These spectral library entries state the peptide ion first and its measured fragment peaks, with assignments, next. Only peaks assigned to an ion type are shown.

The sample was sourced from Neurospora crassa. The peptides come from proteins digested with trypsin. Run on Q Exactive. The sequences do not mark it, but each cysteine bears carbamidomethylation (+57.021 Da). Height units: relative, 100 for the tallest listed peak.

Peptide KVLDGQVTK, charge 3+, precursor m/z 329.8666
101.071	6	immonium Q
101.108	8	a(1)
129.102	100	y(1)-H2O
130.086	32	y(1)-NH3
147.113	43	y(1)
210.160	5	b(2)-H2O
211.144	2	b(2)-NH3
228.171	6	b(2)
230.149	12	y(2)-H2O
248.160	34	y(2)
285.157	2	int. GQV
323.244	5	b(3)-H2O
341.255	10	b(3)
347.228	10	y(3)
456.281	7	b(4)
458.261	13	y(4)-NH3
515.277	6	y(5)-NH3
Reliability: 99%

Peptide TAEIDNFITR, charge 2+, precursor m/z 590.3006
102.055	9	immonium E
112.087	17	immonium R-NH3
120.081	100	immonium F
145.097	33	a(2)
158.092	25	y(1)-NH3
173.092	26	b(2)
175.119	80	y(1)
650.362	16	y(5)
765.392	15	y(6)
878.476	12	y(7)
1007.516	12	y(8)
Reliability: 99%

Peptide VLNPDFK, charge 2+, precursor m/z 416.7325
120.081	22	immonium F
129.102	62	y(1)-H2O
130.086	13	y(1)-NH3
147.113	34	y(1)
185.165	100	a(2)
212.103	19	int. NP
213.087	25	int. PD
213.160	28	b(2)
228.134	11	int. LN
276.170	6	y(2)-H2O
294.181	69	y(2)
310.176	16	b(3)-NH3
327.129	3	int. NPD
360.154	9	int. PDF
391.194	2	y(3)-H2O
409.205	11	y(3)
474.197	10	int. NPDF
488.251	5	y(4)-H2O
506.261	41	y(4)
603.278	5	y(5)-NH3
620.301	16	y(5)
733.387	10	y(6)
Reliability: 99%